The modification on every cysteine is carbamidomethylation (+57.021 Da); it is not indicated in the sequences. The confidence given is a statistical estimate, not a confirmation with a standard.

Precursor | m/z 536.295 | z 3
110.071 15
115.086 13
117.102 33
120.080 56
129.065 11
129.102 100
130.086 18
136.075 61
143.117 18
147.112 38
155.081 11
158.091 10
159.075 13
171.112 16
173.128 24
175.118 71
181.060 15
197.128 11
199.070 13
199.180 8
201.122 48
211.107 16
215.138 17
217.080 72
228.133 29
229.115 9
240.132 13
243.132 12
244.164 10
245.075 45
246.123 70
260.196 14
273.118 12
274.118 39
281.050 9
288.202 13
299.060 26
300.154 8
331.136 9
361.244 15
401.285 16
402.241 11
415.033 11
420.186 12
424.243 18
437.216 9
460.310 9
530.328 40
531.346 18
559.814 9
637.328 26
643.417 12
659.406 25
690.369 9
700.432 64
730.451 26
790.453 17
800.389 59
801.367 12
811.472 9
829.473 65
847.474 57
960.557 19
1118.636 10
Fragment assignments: 120.08 imm F; 136.08 imm Y; 158.09 y1-NH3; 175.12 y1; 211.11 b2-NH3; 228.13 b2; 273.12 internal NSA; 288.20 y2; 402.24 y4; 420.19 internal FNSA; 424.24 y8^2; 559.81 y11^2; 690.37 y13^2; 790.45 y7; 800.39 b8-NH3; 847.47 y8; 960.56 y9; 1118.64 y11
Peptide: VQFNSAIGPYKGGLR (prob. 0.99)
Elemental formula: C73H115N21O20
Calculated monoisotopic mass: 1605.8627 Da
Intensity explained: 30%
Bond coverage: 8 of 14
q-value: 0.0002
Observed mass: 1605.863 Da
Looks chimeric with: DEEGLEIIR, 2+, precursor 537.28. Ions: 245.08 b2; 401.29 y3; 530.33 y4; 700.43 y6; 829.47 y7

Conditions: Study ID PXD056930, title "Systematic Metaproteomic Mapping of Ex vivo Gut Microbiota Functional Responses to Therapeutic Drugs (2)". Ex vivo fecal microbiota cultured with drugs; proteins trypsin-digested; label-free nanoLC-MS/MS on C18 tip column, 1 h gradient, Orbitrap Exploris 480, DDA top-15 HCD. Experimental condition: organism: human gut metagenome; material: feces (ex vivo cultured gut microbiota). Digestion enzyme: trypsin. The mass spectrometer used was Orbitrap Exploris 480, with HCD as the fragmentation method.